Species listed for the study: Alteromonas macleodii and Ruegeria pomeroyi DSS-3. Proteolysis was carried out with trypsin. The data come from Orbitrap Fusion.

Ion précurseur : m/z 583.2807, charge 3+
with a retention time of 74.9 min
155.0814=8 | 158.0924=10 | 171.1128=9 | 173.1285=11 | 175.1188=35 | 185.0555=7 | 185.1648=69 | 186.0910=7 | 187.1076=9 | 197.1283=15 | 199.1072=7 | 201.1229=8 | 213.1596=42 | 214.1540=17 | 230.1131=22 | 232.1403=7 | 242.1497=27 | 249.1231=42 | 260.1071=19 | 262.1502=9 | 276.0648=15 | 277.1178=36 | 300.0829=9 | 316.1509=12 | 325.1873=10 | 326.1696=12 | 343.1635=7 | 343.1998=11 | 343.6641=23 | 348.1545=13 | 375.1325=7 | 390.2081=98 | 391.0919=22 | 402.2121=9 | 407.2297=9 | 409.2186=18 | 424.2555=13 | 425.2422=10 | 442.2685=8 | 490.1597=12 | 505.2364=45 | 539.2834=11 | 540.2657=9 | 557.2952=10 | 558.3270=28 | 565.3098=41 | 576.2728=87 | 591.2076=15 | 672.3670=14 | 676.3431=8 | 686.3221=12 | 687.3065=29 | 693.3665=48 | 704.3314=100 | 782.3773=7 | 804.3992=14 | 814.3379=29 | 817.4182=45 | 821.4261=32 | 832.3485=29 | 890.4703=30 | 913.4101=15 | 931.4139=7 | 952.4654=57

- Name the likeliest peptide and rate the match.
  QITVDC(cam)DVIQADGGTR, 99%

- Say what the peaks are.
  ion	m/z
y1-NH3	158.0924
internal TV-CO	173.1285
y1	175.1188
internal TV	201.1229
a2	214.1540
b2	242.1497
internal DC(cam)	276.0648
internal TVD	316.1509
b3-H2O	325.1873
b3-NH3	326.1696
b3	343.1998
y7-H2O++	343.6641
internal VDC(cam)	375.1325
y4	390.2081
internal DC(cam)D	391.0919
y8++	409.2186
b4-H2O	424.2555
b4-NH3	425.2422
b4	442.2685
internal VDC(cam)D	490.1597
y5	505.2364
b5-H2O	539.2834
b5-NH3	540.2657
b5	557.2952
y6	576.2728
y7-H2O	686.3221
y7-NH3	687.3065
y7	704.3314
b7-H2O	814.3379
y8	817.4182
b7	832.3485
b8-H2O	913.4101
b8	931.4139
Apparently also in the isolation window: LVMQQGVFSR (2+), giving b2 213.1596, y2 262.1502, y5 565.3098, y6 693.3665, y7 821.4261, y8 952.4654